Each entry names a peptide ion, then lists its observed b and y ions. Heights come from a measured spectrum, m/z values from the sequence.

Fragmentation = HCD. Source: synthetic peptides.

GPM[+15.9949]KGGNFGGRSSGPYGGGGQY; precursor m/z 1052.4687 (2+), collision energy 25
<pre>
[155.081, 5.6] (b2)
[302.117, 14.7] (b3)
[310.140, 3.4] (y2)
[430.212, 28.7] (b4)
[481.204, 5.6] (y5)
[487.233, 13.8] (b5)
[538.226, 23.8] (y6)
[544.255, 5.7] (b6)
[658.298, 12.0] (b7)
[701.289, 2.7] (y7)
[783.860, 13.1] (b16++)
[798.342, 23.2] (y8)
[805.366, 12.4] (b8)
[812.370, 17.4] (b17++)
[840.881, 19.9] (b18++)
[855.363, 20.4] (y9)
[862.388, 3.6] (b9)
[869.392, 19.3] (b19++)
[897.902, 19.3] (b20++)
[901.914, 40.3] (y19++)
[919.409, 3.1] (b10)
[942.395, 7.7] (y10)
[961.932, 100.0] (b21++)
[975.432, 20.8] (y20++)
[1023.958, 11.0] (y21++)
[1029.427, 12.7] (y11)
[1075.510, 9.3] (b11)
[1162.542, 6.1] (b12)
[1185.528, 7.3] (y12)
[1242.550, 11.1] (y13)
[1249.574, 11.2] (b13)
[1299.571, 25.5] (y14)
[1306.596, 9.3] (b14)
[1446.640, 13.8] (y15)
[1560.683, 4.5] (y16)
[1566.712, 6.5] (b16)
[1617.704, 12.8] (y17)
[1674.725, 35.3] (y18)
[1802.820, 5.8] (y19)
</pre>

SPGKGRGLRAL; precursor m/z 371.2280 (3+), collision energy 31
<pre>
[132.102, 1.2] (y1)
[185.092, 2.8] (b2)
[203.139, 0.9] (y2)
[343.227, 0.5] (y6++)
[371.738, 5.5] (y7++)
[435.785, 10.3] (y8++)
[464.296, 100.0] (y9++)
[472.324, 0.3] (y4)
[512.822, 21.8] (y10++)
[529.346, 3.9] (y5)
[742.468, 0.3] (y7)
</pre>

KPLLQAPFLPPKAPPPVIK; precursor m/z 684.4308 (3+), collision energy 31
<pre>
[147.113, 37.0] (y1)
[226.155, 19.2] (b2)
[260.197, 28.8] (y2)
[339.239, 10.4] (b3)
[374.739, 5.0] (b7++)
[448.274, 5.0] (b8++)
[473.808, 12.9] (y9++)
[504.816, 6.5] (b9++)
[522.334, 100.0] (y10++)
[650.424, 35.6] (y6)
[651.419, 26.1] (b6)
[700.937, 10.2] (y13++)
[701.434, 33.8] (b13++)
[721.461, 12.8] (y7)
[800.485, 6.3] (y15++)
[895.540, 26.6] (b8)
[896.548, 25.9] (b17++)
[946.608, 25.2] (y9)
[1008.624, 52.9] (b9)
[1043.661, 31.3] (y10)
</pre>